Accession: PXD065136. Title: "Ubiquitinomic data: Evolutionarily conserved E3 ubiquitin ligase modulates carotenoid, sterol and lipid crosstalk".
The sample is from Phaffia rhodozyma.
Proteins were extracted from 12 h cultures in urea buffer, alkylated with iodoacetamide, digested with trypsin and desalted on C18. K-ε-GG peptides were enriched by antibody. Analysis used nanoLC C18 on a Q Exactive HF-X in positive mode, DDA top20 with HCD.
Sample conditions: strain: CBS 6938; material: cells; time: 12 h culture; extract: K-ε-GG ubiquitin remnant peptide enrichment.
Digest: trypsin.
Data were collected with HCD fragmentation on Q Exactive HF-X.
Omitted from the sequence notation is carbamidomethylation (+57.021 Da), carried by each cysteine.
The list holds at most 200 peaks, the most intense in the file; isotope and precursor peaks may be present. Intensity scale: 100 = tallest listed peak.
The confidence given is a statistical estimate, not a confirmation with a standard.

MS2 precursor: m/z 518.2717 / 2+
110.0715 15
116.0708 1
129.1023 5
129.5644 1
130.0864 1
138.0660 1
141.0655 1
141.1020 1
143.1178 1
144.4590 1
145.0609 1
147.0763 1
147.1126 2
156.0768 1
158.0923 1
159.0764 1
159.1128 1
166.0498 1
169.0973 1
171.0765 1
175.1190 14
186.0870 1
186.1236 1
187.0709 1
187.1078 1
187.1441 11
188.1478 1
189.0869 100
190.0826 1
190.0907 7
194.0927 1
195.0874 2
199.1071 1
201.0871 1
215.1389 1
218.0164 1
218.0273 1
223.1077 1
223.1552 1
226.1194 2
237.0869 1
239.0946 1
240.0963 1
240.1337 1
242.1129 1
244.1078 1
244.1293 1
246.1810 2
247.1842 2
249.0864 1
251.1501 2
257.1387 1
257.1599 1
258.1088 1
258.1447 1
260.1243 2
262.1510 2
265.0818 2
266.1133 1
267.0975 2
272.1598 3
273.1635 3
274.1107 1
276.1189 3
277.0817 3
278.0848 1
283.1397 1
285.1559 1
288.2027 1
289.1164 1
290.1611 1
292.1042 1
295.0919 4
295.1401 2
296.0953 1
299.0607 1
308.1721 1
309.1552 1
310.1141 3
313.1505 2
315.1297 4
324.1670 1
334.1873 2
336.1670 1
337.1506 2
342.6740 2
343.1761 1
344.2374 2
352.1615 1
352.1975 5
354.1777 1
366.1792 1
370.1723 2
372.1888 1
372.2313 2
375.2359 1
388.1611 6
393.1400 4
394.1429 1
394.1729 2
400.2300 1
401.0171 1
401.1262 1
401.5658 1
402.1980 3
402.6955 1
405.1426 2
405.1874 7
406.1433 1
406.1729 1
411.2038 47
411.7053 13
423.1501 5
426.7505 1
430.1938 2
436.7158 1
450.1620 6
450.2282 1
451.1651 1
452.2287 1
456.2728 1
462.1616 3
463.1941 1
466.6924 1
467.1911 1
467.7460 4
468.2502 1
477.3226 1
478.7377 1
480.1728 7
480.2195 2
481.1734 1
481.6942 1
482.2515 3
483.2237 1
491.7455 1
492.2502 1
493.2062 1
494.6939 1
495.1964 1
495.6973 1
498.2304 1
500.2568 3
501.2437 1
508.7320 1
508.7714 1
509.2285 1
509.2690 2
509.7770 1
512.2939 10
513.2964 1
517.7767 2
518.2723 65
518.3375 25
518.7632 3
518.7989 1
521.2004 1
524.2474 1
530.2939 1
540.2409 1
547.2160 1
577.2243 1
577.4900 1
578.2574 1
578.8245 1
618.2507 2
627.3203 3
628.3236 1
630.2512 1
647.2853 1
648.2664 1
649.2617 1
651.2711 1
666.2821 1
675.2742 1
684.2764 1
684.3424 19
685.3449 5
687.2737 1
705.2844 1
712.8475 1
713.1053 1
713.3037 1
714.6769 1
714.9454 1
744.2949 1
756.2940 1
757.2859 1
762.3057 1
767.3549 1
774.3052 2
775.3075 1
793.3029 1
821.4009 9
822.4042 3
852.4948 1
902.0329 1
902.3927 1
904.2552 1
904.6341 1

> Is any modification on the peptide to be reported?
No.

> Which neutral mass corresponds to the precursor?
The m/z less the proton mass (1.00728), all multiplied by 2, is 1034.529 Da.

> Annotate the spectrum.
175.1190 -> y1+ +R, 262.1510 -> y2+ +S, 375.2359 -> y3+ +L, 512.2939 -> y4+ +H, 627.3203 -> y5+ +D, 684.3424 -> y6+ +G, 342.6740 -> y6++, 821.4009 -> y7+ +H, 411.2038 -> y7++, 467.7460 -> y8++ +L, 215.1389 -> b2+ +TL, 352.1975 -> b3+ +H, 524.2474 -> b5+ +GD, 158.0923 -> y1-NH3+, 402.1980 -> y7-H2O++, 334.1873 -> b3-H2O+, 187.1441 -> a2+, 509.2690 -> precursor-H2O++, 518.2723 -> precursor++, 308.1721 -> LHG internal, 310.1141 -> HGD internal, 366.1792 -> DHL internal, 110.0715 -> Imm-H, 188.1478 -> a2+ M+1, 343.1761 -> y6++ M+1, 402.6955 -> y7-H2O++ M+1, 411.7053 -> y7++ M+1, 468.2502 -> y8++ M+1, 513.2964 -> y4+ M+1, 628.3236 -> y5+ M+1, 685.3449 -> y6+ M+1, 822.4042 -> y7+ M+1

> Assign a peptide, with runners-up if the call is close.
TLHGDHLSR, 99%